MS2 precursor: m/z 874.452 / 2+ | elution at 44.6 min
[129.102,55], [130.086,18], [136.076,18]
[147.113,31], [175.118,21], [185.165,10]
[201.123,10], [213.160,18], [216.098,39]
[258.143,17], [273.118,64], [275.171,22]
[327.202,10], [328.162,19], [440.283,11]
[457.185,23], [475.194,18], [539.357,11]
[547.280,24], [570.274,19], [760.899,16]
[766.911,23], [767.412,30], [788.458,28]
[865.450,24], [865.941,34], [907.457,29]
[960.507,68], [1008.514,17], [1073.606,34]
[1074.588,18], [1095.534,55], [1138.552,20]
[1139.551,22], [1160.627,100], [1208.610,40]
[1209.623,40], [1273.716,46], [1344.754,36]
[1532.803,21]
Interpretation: SQGMALSLGDKINSAQK [0.99]
Modified residues: none; Theoretical neutral mass: 1746.8934 Da; Bond coverage: 11 of 16; Protein's organism: Nasonia vitripennis; Observed mass: 1746.889 Da; Stretches of unproven order: S1-Q2, G9-D10, K11-I12, N13-A15
Assigned peaks:
ion	m/z
y1	147.11
y2	275.17
y5	547.28
y7	788.46
y9	960.51
y10	1073.61
y11	1160.63
y12	1273.72
y13	1344.75
y15	1532.80
y15++	766.91
b2	216.10
b3	273.12
b5	475.19
y1-H2O	129.10
y1-NH3	130.09
y2-NH3	258.14
b5-H2O	457.19
b6-H2O	570.27
prec-H2O++	865.45
prec-NH3++	865.94
int. LS	201.12
y15++ M+1	767.41

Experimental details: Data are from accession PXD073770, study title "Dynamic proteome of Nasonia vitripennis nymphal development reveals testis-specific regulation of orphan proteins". The sample material stems from Nasonia vitripennis. Cleaved with trypsin. The instrument was Q Exactive HF.